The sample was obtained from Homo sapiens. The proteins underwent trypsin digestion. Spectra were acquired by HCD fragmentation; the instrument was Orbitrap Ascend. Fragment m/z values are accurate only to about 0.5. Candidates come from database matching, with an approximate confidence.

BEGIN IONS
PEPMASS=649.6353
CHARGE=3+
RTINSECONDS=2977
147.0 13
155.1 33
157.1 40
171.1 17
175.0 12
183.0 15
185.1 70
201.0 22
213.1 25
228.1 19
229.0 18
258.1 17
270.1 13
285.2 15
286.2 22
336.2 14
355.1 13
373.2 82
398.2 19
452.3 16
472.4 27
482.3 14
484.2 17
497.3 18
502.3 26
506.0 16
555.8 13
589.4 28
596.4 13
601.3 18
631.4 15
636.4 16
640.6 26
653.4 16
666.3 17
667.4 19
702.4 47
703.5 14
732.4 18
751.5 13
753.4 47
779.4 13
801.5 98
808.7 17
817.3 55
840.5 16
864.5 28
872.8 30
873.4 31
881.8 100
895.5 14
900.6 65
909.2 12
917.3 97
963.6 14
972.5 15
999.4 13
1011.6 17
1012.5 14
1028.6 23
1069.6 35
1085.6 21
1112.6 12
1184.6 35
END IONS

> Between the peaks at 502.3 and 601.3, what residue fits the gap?
Taking the difference yields 99.0, in agreement with valine (V), residue mass 99.1.

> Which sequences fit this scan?
LAEQAER[+10.0083]YDEMVESMK[+8.0142]
Confidence: confident

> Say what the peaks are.
- 155.1: y1+
- 157.1: a2+
- 185.1: b2+
- 286.2: y2+
- 355.1: y3-H2O+
- 373.2: y3+
- 484.2: y4-H2O+
- 502.3: y4+
- 601.3: y5+
- 653.4: y10++
- 732.4: y6+
- 753.4: y12++
- 817.3: y13++
- 881.8: y14++
- 917.3: y15++